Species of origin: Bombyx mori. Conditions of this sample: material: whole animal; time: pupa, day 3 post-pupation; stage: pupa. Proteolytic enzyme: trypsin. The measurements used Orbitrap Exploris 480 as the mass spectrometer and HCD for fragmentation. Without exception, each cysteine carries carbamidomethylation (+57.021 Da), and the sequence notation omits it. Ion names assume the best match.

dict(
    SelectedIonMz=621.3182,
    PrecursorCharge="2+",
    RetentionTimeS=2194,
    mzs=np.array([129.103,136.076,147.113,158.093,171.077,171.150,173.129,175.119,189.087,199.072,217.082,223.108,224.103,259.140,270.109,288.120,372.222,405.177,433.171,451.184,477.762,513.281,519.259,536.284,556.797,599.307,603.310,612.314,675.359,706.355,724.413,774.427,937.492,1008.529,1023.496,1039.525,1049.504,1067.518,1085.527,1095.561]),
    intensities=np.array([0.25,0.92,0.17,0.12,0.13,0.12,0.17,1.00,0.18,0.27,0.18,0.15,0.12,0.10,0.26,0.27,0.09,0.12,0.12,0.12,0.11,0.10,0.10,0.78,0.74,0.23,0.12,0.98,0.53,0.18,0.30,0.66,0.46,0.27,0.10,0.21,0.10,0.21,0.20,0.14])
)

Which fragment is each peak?
- y1, 175.119
- y4, 536.284
- y7++, 477.762
- y8++, 513.281
- y9++, 556.797
- b2, 217.082
- b3, 288.120
- b4, 451.184
- b6, 706.355
- b9, 1067.518
- y1-NH3, 158.093
- y2-NH3, 259.140
- y4-NH3, 519.259
- y5-NH3, 675.359
- y6-NH3, 774.427
- y7-NH3, 937.492
- y8-NH3, 1008.529
- y9-NH3, 1095.561
- b2-H2O, 199.072
- b3-H2O, 270.109
- b4-H2O, 433.171
- b9-H2O, 1049.504
- a2, 189.087
- a9, 1039.525
- precursor-H2O++, 612.314
- immonium Y, 136.076

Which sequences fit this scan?
* ESAYVRPYTR	almost certain